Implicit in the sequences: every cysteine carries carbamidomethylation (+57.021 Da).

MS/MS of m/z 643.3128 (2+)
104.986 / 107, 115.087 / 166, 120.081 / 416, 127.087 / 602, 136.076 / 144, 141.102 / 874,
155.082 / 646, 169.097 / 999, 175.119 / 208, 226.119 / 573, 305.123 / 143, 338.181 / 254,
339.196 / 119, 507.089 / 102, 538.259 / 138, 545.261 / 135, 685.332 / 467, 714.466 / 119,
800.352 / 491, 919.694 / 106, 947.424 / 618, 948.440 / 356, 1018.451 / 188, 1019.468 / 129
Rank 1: IGPAFDFAEYR
Posterior probability: 99%
Other candidates: none
Molecular formula: C61H84N14O17
Calculated mass: 1284.6139 Da
Cleavages seen: 7 of 10
Protein: Lysophospholipid acyltransferase (SMACR_05367, A0A8S8ZQA6)
Taxon: Sordaria macrospora
Measured neutral mass: 1284.611 Da
Termini: one end was not made by the enzyme
Stretches of unproven order: I1-P3, A8-E9
Ion assignments:
* 175.119 = y1
* 338.181 = y2
* 538.259 = y4
* 685.332 = y5
* 800.352 = y6
* 947.424 = y7
* 1018.451 = y8
* 339.196 = b4
* 948.440 = b9
* 127.087 = int. GP-28
* 141.102 = int. PA-28
* 155.082 = int. GP
* 169.097 = int. PA
* 226.119 = int. GPA
* 120.081 = imm F
* 136.076 = imm Y

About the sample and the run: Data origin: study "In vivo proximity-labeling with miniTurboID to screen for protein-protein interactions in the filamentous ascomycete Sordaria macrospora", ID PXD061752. Derived from Sordaria macrospora. The sample: material: mycelium, biotin affinity-enriched proteins; medium: Biomalt maize medium. Enzyme: trypsin. MS used: Q Exactive HF. These are deconvoluted peaks, so an ion of higher charge, the precursor included, can appear at its 1+ m/z.